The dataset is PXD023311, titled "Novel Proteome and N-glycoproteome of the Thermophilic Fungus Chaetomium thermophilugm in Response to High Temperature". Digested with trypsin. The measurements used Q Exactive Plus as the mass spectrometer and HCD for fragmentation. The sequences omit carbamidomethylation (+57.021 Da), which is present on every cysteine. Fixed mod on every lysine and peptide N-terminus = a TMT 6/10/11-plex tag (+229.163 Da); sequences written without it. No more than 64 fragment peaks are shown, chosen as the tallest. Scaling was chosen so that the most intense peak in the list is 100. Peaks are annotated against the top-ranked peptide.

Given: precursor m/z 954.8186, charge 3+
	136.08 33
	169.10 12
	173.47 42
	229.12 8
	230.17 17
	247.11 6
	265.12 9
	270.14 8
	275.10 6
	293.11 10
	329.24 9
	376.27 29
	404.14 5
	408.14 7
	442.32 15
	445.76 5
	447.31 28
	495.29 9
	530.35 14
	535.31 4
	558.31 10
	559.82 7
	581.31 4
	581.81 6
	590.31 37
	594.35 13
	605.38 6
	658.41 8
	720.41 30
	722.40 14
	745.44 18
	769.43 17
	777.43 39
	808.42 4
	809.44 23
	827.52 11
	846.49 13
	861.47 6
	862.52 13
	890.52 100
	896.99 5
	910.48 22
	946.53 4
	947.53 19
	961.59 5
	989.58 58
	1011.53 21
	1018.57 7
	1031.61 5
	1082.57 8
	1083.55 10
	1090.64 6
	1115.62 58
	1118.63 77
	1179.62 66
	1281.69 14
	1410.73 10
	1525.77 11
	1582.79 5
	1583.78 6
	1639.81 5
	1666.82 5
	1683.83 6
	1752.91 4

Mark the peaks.
- Y immonium, 136.08
- int. PA, 169.10
- int. VE, 229.12
- intact tag, 230.17
- int. EY-CO, 265.12
- int. TPA, 270.14
- int. EY-H2O, 275.10
- int. EY, 293.11
- b1, 329.24
- y1, 376.27
- int. YED, 408.14
- b2, 442.32
- y2, 447.31
- y3-CH4SO, 530.35
- y9-CH4SO(2+), 558.31
- y9-H2O(2+), 581.31
- y9-NH3(2+), 581.81
- y9(2+), 590.31
- y3, 594.35
- b3, 605.38
- y4-CH4SO, 658.41
- b4, 720.41
- y4, 722.40
- y5-CH4SO, 745.44
- b5, 777.43
- y5, 809.44
- y6-CH4SO, 846.49
- a6, 862.52
- b6, 890.52
- y6, 910.48
- y7-CH4SO, 947.53
- a7, 961.59
- b7, 989.58
- y7, 1011.53
- y8-CH4SO, 1018.57
- y8, 1082.57
- a8, 1090.64
- y9-CH4SO, 1115.62
- b8, 1118.63
- y9, 1179.62
- b9, 1281.69
- b10, 1410.73
- b11, 1525.77
- b12, 1582.79
- b12+i, 1583.78
- b13, 1683.83

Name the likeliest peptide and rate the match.
VLYDGLVEYEDGTPATTSQM[Oxidation]AK
Assignment confidence: almost certain

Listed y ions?
y1, y2, y3, y4, y5, y6, y7, y8 and y9.